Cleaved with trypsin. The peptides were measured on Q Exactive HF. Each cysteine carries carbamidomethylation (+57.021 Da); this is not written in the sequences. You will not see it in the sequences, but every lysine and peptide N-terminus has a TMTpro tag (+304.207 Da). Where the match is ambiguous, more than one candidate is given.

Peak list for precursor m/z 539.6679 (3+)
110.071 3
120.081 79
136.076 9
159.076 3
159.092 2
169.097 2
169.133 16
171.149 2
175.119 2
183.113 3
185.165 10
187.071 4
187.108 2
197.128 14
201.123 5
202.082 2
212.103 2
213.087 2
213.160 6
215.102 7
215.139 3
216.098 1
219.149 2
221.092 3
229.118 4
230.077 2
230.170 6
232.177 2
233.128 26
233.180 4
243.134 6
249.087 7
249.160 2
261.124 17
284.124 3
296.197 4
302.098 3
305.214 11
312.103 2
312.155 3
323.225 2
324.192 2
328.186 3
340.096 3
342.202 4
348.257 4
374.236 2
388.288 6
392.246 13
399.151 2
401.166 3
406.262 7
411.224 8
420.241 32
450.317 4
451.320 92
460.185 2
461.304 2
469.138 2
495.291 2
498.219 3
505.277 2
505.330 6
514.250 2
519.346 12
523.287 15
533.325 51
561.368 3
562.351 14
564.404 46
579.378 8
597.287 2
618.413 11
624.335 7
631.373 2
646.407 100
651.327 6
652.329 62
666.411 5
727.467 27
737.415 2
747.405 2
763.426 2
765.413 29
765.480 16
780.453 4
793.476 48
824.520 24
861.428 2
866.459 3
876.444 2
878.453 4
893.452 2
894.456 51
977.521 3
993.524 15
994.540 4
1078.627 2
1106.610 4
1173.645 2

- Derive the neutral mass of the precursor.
  Evaluating 3 × (m/z − 1.00728) gives 1615.982 Da.

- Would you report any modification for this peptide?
  None.

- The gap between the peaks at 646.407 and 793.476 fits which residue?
  Gap: 147.069 | Match: phenylalanine (F) | Residue mass: 147.068

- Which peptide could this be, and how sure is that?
  DILFPYIK, very high, 99%

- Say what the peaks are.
  y1 +K 451.320, y2 +I 564.404, y3 +Y 727.467, y4 +P 824.520, b1 +D 420.241, b2 +I 533.325, b3 +L 646.407, b4 +F 793.476, a1 392.246, a2 505.330, a3 618.413, a4 765.480, internal PY-CO 233.128, internal PY 261.124, imm(F) 120.081, imm(Y) 136.076, cleaved tag 305.214